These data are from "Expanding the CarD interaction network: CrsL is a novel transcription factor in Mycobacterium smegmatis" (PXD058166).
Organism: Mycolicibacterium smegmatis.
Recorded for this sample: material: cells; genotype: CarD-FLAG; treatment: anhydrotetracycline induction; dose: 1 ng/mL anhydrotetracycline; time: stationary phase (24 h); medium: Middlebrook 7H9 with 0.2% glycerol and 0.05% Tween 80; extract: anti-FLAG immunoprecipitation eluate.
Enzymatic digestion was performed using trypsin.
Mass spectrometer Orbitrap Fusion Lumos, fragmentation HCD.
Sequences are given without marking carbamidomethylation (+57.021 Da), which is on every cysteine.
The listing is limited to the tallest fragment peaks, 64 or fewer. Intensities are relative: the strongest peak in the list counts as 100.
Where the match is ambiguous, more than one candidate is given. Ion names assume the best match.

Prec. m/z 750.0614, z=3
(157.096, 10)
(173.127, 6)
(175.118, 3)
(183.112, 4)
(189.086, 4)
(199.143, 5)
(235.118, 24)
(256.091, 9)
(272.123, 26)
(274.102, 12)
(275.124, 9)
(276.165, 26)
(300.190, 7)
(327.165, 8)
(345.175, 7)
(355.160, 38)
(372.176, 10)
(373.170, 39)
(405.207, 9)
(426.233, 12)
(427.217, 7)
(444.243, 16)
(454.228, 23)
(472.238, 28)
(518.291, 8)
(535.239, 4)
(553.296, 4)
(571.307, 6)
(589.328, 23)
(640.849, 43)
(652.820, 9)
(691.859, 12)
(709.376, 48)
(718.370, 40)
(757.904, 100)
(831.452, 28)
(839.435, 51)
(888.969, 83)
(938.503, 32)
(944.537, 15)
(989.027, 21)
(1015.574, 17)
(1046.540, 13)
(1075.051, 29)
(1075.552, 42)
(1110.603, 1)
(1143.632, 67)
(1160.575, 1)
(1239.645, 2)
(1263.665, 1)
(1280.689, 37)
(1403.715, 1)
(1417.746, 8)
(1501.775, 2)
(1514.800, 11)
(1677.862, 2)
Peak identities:
175.118,y1 +R
276.165,y2 +T
405.207,y3 +E
518.291,y4 +I
589.328,y5 +A
718.370,y6 +E
831.452,y7 +I
944.537,y8 +L
1015.574,y9 +A
1143.632,y11 +GA
1280.689,y12 +H
640.849,y12(2+)
1514.800,y14 +PH
757.904,y14(2+)
1677.862,y15 +Y
839.435,y15(2+)
888.969,y16(2+) +V
938.503,y17(2+) +V
989.027,y18(2+) +T
1046.540,y19(2+) +D
1075.051,y20(2+) +G
157.096,b2 +VG
272.123,b3 +D
373.170,b4 +T
472.238,b5 +V
571.307,b6 +V
652.820,b13(2+)
1263.665,y12-NH3
355.160,b4-H2O
454.228,b5-H2O
553.296,b6-H2O
345.175,a4
444.243,a5
199.143,internal VV
235.118,internal PH
256.091,internal GDT-H2O
274.102,internal GDT
275.124,internal HH
300.190,internal TVV
372.176,internal PHH
535.239,internal YPHH
1075.552,y20(2+) M+1
Putative IDs:
1) VGDTVVYPHHGAALIEAIETR: 0.99
Modified residues: none | Elemental formula: C100H158N28O31 | Calculated mass: 2247.1648 Da | Mass error: -1.1 ppm | Explained intensity: 89% | Cleavages seen: 18 of 20 | Measured neutral mass: 2247.162 Da